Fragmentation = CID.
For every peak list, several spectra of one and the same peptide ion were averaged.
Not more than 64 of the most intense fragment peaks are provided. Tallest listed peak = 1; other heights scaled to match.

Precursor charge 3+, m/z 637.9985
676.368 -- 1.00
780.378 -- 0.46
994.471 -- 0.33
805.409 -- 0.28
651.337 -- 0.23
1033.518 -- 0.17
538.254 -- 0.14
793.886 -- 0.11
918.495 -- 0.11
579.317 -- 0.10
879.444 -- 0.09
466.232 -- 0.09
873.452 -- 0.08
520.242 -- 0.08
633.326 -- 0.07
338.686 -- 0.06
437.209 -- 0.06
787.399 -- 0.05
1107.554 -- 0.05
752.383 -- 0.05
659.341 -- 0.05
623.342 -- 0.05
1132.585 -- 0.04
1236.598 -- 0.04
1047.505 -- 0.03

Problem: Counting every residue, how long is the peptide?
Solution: Peptide length = 16 residues.

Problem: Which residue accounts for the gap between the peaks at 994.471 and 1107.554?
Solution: The difference is 113.083, which corresponds to leucine or isoleucine (L/I), residue mass 113.084.

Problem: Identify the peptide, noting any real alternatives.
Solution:
1. HVAETLEVDLEPLYQR (prob. 99%)

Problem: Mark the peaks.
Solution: [(338.69, "y5++"), (437.21, "b4"), (466.23, "y3"), (520.24, "b5-H2O"), (538.25, "b5"), (579.32, "y4"), (623.34, "a6"), (633.33, "b6-H2O"), (651.34, "b6"), (659.34, "y5-NH3"), (676.37, "y5"), (752.38, "a7"), (780.38, "b7"), (787.40, "y6-H2O"), (805.41, "y6"), (879.44, "b8"), (918.50, "y7"), (994.47, "b9"), (1033.52, "y8"), (1107.55, "b10"), (1132.59, "y9"), (1236.60, "b11")]

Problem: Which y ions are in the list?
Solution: y3, y4, y5, y6, y7, y8 and y9.

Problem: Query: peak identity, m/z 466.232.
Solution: The peak at m/z 466.232 belongs to y3, i.e. the last 3 residues (YQR), charge 1+.

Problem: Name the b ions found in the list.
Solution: b4, b5, b6, b7, b8, b9, b10 and b11.